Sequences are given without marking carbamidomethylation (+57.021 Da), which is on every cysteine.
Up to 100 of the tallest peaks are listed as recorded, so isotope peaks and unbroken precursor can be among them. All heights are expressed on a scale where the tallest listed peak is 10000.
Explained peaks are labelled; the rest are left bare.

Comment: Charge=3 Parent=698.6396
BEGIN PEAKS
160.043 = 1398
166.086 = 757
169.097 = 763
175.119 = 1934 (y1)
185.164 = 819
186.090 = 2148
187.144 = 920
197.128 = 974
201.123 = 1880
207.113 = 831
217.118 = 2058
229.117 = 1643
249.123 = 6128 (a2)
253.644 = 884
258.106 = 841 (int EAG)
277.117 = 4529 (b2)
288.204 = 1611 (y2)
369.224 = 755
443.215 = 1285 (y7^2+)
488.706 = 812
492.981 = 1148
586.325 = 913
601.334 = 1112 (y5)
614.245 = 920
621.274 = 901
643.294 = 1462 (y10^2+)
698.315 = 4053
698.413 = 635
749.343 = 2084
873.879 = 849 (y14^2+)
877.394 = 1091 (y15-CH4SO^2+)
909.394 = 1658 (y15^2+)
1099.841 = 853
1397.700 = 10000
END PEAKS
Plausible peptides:
1) FEAGQM(ox)EVWDHM(ox)SPELR	90%
Elemental formula: C90H132N24O30S2
Theoretical neutral mass: 2092.8983 Da
Intensity explained: 37%
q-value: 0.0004
Observed mass: 2092.897 Da

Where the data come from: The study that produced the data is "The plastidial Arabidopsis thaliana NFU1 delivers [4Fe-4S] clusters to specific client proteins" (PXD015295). The sample was prepared from Arabidopsis thaliana. The protease used was trypsin. Measured on Q Exactive. Peaks come from MaxQuant's processed lists, in which most multiply charged fragments are given as 1+.